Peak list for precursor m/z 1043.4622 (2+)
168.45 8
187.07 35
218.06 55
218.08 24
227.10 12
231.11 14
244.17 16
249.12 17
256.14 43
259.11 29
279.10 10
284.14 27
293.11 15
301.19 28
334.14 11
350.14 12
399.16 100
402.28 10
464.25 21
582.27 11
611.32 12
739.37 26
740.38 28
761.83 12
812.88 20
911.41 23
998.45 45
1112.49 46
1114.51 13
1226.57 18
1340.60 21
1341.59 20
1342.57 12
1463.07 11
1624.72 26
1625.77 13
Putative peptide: EFGEPWDLNSGDGAFYGPK, near certain, 99%
PTMs: none | Error: -0.8 ppm | Residues the ladder does not order: E1-G3, E4-W6, D7-L8, G11-D12, G13-A14, P18-K19
Peaks accounted for:
399.16  internal-PWD
1112.49  y11
998.45  y10
259.11  b2-H2O
301.19  y3
739.37  y7
911.41  y9
464.25  y4
1340.60  y13
249.12  a2
244.17  y2
611.32  y5
334.14  b3

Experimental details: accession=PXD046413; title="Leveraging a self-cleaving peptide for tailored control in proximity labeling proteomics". Sample source (organism): Homo sapiens. The sample: material: cells; extract: streptavidin pull-down of biotinylated proteins. Proteolytic enzyme: trypsin. For these measurements the instrument was Q Exactive HF. The software merged each recognised isotope cluster into one peak at charge 1.